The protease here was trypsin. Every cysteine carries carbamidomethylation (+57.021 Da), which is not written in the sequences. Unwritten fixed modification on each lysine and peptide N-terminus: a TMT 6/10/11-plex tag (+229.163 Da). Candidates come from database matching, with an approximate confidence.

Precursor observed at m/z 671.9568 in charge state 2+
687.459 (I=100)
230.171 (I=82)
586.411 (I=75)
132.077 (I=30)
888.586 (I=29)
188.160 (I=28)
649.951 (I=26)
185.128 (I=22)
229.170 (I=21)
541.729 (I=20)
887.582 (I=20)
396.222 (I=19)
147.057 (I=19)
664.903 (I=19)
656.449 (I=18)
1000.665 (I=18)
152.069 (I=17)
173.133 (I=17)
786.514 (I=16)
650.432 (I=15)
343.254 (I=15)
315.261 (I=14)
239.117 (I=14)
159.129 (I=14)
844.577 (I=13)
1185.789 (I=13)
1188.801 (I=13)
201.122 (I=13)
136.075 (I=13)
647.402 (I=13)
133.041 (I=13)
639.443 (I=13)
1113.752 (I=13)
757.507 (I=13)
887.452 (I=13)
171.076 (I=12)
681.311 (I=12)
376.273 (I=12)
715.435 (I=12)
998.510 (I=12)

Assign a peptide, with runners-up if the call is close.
{"LLTVTPIK": "99%"}

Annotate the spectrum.
y4 (687.46), intact tag (230.17), y3 (586.41), y6 (887.58), b4 (656.45), y7 (1000.67), y5 (786.51), b1 (343.25), a1 (315.26), b5 (757.51), y1 (376.27)

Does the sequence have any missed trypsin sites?
None.

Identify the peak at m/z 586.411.
The ion observed at m/z 586.411 is y3. It represents the last 3 residues (PIK), charge 1+.

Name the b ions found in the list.
b1, b4 and b5.